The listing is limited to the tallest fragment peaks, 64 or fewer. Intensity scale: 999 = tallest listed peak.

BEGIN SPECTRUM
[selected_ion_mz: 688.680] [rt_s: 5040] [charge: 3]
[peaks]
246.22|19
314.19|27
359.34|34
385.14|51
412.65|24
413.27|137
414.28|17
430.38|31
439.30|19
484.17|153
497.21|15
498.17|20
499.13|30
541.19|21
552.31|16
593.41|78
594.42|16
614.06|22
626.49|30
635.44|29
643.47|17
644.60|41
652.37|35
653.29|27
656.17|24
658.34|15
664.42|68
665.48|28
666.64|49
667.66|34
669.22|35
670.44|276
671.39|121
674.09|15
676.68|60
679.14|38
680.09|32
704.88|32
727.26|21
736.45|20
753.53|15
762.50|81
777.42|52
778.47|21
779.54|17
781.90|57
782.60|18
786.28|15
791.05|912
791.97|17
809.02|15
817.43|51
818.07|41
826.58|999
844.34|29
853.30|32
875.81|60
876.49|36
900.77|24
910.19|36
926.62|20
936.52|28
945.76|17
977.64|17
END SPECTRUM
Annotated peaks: 314.19 [b3+] | 359.34 [y3+] | 413.27 [b4+] | 414.28 [b4+ 13C] | 430.38 [y4+] | 484.17 [b5+] | 541.19 [b6+] | 593.41 [y5+] | 594.42 [y5+ 13C] | 656.17 [b7+] | 664.42 [y6+] | 665.48 [y6+ 13C] | 736.45 [b16++] | 762.50 [y15++] | 777.42 [y7+] | 778.47 [y7+ 13C] | 791.05 [y16++] | 826.58 [y17++]
Sequence: TN[Ammonia-loss]DVAGDGTTTATVLAYAIAR (70%)

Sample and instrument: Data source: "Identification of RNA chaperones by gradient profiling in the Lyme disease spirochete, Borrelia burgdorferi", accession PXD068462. The sample material stems from Borreliella burgdorferi. Experimental condition: run type: fraction series; strain: B31-5A4; material: cell lysate; medium: BSK-II medium; extract: glycerol gradient 10-40% fraction; fraction: fraction 7. The proteins underwent trypsin digestion. How were the spectra acquired? On LTQ Orbitrap Velos, using CID. Fragment m/z values are accurate only to about 0.5.